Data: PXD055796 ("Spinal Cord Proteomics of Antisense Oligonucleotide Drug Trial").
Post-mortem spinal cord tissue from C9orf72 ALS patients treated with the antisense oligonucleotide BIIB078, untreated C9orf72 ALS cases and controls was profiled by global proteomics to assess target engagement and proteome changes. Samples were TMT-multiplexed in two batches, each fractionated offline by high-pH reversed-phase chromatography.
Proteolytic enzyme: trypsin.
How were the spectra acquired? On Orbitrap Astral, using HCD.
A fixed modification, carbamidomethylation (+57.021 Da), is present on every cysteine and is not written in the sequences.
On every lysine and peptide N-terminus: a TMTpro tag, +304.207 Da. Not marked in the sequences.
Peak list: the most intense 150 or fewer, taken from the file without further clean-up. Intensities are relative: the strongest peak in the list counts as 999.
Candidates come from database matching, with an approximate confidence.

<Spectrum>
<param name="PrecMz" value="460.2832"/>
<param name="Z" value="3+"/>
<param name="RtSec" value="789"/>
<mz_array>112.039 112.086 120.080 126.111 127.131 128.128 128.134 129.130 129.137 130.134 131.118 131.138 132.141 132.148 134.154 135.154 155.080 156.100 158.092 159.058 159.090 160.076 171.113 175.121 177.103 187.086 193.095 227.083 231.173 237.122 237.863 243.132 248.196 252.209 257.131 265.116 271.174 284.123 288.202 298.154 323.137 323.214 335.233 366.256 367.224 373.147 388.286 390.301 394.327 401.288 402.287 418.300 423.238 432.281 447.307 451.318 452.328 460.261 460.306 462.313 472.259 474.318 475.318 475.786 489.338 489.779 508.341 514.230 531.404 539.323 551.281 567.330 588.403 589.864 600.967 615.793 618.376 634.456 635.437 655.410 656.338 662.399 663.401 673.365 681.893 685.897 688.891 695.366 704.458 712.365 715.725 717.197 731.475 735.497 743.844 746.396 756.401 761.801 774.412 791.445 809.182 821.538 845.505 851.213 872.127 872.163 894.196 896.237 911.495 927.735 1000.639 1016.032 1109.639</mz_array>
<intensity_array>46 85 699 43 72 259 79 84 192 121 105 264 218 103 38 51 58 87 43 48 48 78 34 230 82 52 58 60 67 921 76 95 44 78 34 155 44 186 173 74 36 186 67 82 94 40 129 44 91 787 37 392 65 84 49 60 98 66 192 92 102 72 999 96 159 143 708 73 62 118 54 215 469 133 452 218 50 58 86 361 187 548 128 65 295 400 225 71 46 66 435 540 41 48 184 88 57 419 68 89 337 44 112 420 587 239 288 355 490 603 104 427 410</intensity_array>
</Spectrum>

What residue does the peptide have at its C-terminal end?
Arginine, written R.

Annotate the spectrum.
Imm-R-NH3 (112.086), Imm-F (120.080), tag reporter (127.131), tag reporter (128.128), tag reporter (128.134), tag reporter (129.130), tag reporter (129.137), tag reporter (130.134), tag reporter (131.138), tag reporter (132.141), tag reporter (132.148), tag reporter (134.154), tag reporter (135.154), y1-NH3 (158.092), y1 (175.121), y2-NH3 (271.174), y2 (288.202), a1 (390.301), y3 (401.288), b1 (418.300), b2 (475.318), b3 (588.403), y5 (662.399), y5 13C (663.401), y6-NH3 (774.412), y6 (791.445)

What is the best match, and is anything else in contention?
IGLENFLLR [confident]

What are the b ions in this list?
b1, b2 and b3.

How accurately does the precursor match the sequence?
The error is -2.0 ppm, given a calculated m/z of 460.2841.

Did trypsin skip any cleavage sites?
No site was missed.

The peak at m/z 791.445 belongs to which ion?
The peak at m/z 791.445 is the ion y6, which here means the last 6 residues (ENFLLR), charge 1+.